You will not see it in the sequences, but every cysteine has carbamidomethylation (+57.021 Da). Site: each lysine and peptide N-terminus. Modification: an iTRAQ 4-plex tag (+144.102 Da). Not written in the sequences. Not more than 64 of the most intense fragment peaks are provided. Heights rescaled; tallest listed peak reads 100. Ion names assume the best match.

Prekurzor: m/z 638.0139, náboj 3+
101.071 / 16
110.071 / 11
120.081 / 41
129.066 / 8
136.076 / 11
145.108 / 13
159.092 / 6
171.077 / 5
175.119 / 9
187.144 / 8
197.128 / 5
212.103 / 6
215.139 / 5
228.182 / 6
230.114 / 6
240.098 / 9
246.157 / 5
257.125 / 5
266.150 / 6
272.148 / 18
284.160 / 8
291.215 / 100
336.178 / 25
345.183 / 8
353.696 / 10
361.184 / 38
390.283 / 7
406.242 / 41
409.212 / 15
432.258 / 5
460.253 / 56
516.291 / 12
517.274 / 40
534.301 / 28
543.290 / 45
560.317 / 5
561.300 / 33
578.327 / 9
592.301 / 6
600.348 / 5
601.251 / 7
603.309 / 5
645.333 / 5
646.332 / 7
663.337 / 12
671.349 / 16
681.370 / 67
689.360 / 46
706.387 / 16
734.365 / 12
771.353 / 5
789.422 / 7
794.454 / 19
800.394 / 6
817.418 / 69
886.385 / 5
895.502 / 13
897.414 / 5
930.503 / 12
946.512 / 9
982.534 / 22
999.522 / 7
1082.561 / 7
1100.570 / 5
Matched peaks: y(1) (291.215) | y(2) (406.242) | y(3) (534.301) | y(4) (681.370) | y(5) (794.454) | y(6) (895.502) | y(7) (982.534) | b(1) (246.157) | b(2) (361.184) | b(3) (460.253) | b(4) (561.300) | b(5) (689.360) | b(6) (817.418) | b(7) (930.503) | y(3)-H2O (516.291) | y(3)-NH3 (517.274) | b(4)-H2O (543.290) | b(5)-H2O (671.349) | b(6)-NH3 (800.394) | b(8)-H2O (999.522) | b(9)-H2O (1100.570) | a(3) (432.258) | a(6) (789.422) | TL-CO internal (187.144) | TL-H2O internal (197.128) | TQ-H2O internal (212.103) | TL internal (215.139) | TQ internal (230.114) | QQ internal (257.125) | immonium Q (101.071) | immonium F (120.081) | whole tag (145.108)
Top hit: TDVTQQLSTLFQDK
Est. probability: 99%
Mods: only the fixed ones
Molecular formula: C78[13C]6H138N20[15N]2O28
Mass error: +0.3 ppm
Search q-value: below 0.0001
From protein: Apolipoprotein A-IV (Apoa4, P06728)
Species: Mus musculus
Neutral mass: 1911.020 Da
Residues whose order the peaks leave open: none

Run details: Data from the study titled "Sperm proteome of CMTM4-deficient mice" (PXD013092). The sample was sourced from Mus musculus. Protease for the digest: trypsin. Analysis was carried out on Q Exactive.